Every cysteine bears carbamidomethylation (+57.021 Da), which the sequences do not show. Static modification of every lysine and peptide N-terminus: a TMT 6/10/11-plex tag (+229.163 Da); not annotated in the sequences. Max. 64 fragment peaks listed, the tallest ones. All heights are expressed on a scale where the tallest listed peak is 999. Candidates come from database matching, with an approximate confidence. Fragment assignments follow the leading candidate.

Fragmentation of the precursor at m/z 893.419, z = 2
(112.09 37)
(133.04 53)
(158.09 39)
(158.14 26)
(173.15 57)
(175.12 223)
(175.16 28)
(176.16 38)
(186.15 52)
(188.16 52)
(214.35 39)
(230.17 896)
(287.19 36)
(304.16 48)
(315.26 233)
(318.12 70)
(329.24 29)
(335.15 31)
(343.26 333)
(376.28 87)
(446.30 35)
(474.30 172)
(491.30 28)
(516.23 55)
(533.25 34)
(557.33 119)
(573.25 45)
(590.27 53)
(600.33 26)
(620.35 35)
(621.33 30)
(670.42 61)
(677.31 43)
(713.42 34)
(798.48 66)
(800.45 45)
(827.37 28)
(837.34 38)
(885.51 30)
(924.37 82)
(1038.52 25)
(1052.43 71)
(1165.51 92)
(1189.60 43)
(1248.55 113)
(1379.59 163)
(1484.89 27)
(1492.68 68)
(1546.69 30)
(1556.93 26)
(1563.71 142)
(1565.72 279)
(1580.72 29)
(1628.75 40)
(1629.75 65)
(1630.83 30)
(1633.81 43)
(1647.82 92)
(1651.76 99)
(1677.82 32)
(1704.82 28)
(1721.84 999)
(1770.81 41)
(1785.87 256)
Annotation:
tag ion: 230.17
b1: 343.26
a1: 315.26
y1: 175.12
b2: 474.30
y12-CH4SO: 1379.59
b3-CH4SO: 557.33
y11-CH4SO: 1248.55
y10: 1165.51
y8: 924.37
y9: 1052.43
y2-NH3: 318.12
b5-CH4SO: 798.48
b4-CH4SO: 670.42
y4-NH3: 516.23
y5: 590.27
imm(C(cam)): 133.04
y5-NH3: 573.25
y6: 677.31
b9-CH4SO: 1189.60
y1-NH3: 158.09
y7: 837.34
imm(R-NH3): 112.09
a2: 446.30
y4: 533.25
y2: 335.15
b6-CH4SO: 885.51
b3: 621.33
ID: LMM(+15.99)LQSCSGPTCR (confidence 0.99)
Modifications: oxidation on M3
Molecular formula: C68[13C]4H125N20[15N]O23S4
Calculated mass: 1784.8245 Da
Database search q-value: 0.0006
Protein match: N-acetylglucosamine-6-sulfatase (GNS, P15586)
Protein positions: 507-519
Neutral mass: 1784.823 Da

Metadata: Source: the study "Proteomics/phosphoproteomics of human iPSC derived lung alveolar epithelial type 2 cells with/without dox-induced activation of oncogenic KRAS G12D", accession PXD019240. Sample organism: Homo sapiens. The protease used was trypsin. Mass spectrometer used: Q Exactive HF-X. Peaks come from MaxQuant's processed lists, in which most multiply charged fragments are given as 1+.